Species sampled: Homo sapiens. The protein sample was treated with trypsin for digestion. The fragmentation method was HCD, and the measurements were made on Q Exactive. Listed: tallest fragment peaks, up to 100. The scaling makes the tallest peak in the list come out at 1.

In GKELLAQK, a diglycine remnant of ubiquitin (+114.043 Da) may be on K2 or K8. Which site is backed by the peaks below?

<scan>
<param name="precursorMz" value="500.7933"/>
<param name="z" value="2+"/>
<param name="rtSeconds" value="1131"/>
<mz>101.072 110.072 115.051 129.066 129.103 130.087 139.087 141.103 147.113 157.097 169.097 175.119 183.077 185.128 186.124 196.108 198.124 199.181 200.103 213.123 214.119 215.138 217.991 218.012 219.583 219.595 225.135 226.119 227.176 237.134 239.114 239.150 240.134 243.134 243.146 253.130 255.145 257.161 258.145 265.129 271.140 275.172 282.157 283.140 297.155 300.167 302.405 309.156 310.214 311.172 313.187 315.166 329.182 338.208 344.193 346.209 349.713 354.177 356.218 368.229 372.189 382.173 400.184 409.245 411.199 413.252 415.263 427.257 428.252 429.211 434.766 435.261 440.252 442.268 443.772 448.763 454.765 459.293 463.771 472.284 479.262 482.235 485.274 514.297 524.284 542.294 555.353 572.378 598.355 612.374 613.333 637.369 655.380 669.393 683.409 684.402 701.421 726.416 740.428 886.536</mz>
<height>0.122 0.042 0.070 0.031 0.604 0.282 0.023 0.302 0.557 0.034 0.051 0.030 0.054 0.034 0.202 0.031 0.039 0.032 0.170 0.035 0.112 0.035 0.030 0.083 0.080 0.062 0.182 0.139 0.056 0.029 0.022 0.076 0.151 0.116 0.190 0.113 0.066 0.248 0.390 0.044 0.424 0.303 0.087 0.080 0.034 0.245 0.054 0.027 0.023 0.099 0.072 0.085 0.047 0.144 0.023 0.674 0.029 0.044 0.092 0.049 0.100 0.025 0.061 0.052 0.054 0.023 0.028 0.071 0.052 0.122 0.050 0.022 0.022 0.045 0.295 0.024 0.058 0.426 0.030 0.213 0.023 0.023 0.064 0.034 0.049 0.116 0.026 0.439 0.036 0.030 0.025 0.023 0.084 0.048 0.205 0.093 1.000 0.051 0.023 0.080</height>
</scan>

The modification sits at K2, so the peptide is GK[+114.0429]ELLAQK. With the modification on K2 there is a fit to y1 at 147.113, y3 at 346.209 and y6 at 701.421; with it on K8 there is not.

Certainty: 99%
Peak annotations: 701.421 y6 | 346.209 y3 | 129.103 y1-H2O | 147.113 y1 | 572.378 y5 | 459.293 y4 | 258.145 y2-NH3 | 275.172 y2 | 130.087 y1-NH3 | 257.161 y2-H2O | 300.167 b2 | 472.284 y7(2+) | 683.409 y6-H2O | 200.103 internal-AQ | 338.208 internal-ELL-H2O | 101.072 imm. Q | 429.211 b3 | 243.134 internal-EL | 542.294 b4 | 372.189 internal-K[+114.0429]E | 356.218 internal-ELL | 282.157 b2-H2O | 655.380 b5 | 283.140 b2-NH3 | 313.187 internal-LAQ | 427.257 internal-ELLA | 485.274 internal-K[+114.0429]EL | 227.176 internal-LL | 411.199 b3-H2O | 726.416 b6 | 524.284 b4-H2O | 329.182 y3-NH3 | 442.268 y4-NH3 | 354.177 internal-K[+114.0429]E-H2O | 598.355 internal-K[+114.0429]ELL | 215.138 internal-EL-CO | 514.297 a4 | 185.128 internal-LA | 199.181 internal-LL-CO | 463.771 y7-NH3(2+) | 555.353 y5-NH3 | 344.193 internal-K[+114.0429]E-CO | 637.369 b5-H2O